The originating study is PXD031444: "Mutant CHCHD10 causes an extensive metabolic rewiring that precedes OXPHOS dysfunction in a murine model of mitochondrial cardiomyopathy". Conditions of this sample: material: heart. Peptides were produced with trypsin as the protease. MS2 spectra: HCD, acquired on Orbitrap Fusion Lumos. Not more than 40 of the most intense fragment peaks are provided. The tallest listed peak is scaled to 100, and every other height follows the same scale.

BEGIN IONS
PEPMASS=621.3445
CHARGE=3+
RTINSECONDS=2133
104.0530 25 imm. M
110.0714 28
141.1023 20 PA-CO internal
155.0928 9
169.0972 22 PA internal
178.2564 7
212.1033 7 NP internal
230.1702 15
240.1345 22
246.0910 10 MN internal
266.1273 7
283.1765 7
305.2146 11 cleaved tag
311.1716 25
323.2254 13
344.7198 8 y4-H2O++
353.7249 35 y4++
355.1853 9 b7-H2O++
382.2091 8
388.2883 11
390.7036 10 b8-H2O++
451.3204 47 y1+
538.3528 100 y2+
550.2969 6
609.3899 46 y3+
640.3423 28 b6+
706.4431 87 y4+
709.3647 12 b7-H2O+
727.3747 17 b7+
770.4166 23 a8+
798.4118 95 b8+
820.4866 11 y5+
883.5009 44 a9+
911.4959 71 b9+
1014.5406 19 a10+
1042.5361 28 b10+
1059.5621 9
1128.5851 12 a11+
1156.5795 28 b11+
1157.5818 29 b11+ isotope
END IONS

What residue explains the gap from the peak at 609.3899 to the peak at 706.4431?
The gap is 97.0532, which matches proline (P), residue mass 97.0528.

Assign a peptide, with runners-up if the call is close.
- RPISADSAIMNPASK[TMTpro], confident, 99%

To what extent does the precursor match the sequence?
The theoretical value, m/z 621.3424, yields a relative error of +3.5 ppm.